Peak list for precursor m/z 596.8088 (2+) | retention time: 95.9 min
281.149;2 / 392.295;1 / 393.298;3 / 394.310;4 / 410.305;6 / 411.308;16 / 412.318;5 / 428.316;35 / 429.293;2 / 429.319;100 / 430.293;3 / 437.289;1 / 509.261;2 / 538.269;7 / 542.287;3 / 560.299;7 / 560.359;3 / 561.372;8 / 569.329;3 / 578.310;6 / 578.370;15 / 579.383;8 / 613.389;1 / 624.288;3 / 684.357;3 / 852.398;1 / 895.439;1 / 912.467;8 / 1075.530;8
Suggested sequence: NLIDLDDLYV
Estimated probability: 0.90
Next best: none
Modifications: none
Chemical formula: C54H85N11O19
Theoretical neutral mass: 1191.6023 Da
Share of listed intensity explained: 11%
Protein's organism: Homo sapiens
Annotated peaks: y2 (281.149), y4 (509.261), y5 (624.288), y7 (852.398), b5 (569.329), b6 (684.357), b8 (912.467), b9 (1075.530), b8-NH3 (895.439)

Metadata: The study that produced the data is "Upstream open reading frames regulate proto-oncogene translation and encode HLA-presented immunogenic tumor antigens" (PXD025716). The sample comes from Homo sapiens. Conditions of this sample: material: CD34-enriched hematopoietic progenitor cells from mobilized blood; clinical group: benign (no hematological malignancy); extract: HLA class I peptides (W6/32 immunoaffinity); method: nano-LC-MS/MS, Orbitrap Fusion Lumos, CID, positive. These are peptides measured without any protease digest. Method used for fragmentation: CID.